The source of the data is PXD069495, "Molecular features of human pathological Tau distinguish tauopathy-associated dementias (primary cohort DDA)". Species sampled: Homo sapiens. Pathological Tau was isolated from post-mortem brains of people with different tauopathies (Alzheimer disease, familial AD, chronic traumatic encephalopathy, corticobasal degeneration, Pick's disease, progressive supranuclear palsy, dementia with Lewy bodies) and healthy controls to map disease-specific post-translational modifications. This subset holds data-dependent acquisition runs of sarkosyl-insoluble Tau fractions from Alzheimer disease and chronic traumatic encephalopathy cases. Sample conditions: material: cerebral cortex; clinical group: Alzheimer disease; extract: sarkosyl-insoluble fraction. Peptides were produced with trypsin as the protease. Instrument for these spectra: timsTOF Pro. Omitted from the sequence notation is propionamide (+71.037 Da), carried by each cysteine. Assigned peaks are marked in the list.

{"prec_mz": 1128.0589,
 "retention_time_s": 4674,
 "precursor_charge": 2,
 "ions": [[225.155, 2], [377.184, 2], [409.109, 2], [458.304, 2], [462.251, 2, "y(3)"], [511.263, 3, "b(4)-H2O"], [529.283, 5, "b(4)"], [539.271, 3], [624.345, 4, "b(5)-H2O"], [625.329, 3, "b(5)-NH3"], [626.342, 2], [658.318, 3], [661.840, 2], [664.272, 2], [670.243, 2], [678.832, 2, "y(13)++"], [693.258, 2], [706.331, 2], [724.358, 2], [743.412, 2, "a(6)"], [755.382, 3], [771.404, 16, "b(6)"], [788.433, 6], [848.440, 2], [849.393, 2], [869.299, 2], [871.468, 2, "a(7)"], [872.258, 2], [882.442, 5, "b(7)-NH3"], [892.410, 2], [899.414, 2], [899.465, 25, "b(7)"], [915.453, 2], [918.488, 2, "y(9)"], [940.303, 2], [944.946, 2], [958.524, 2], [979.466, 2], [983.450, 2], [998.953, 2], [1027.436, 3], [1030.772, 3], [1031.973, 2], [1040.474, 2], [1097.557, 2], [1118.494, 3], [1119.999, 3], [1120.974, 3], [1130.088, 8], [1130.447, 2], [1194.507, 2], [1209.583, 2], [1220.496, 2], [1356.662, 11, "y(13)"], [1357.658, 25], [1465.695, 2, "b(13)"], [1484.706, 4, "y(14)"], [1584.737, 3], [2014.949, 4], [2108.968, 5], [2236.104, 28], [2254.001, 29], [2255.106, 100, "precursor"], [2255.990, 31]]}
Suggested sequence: QIWTLEQPPDEAGSAAVCLR, very likely
Modified residues: only the fixed ones
Formula: C98H155N27O32S
Calculated monoisotopic mass: 2254.1052 Da
Mass error: -0.9 ppm
Intensity explained: 46%
Species: Homo sapiens
Neutral mass: 2254.103 Da
Residues the ladder does not order: Q1-T4, L5-E6, P8-E11, A12-G13, S14-V17, C18-R20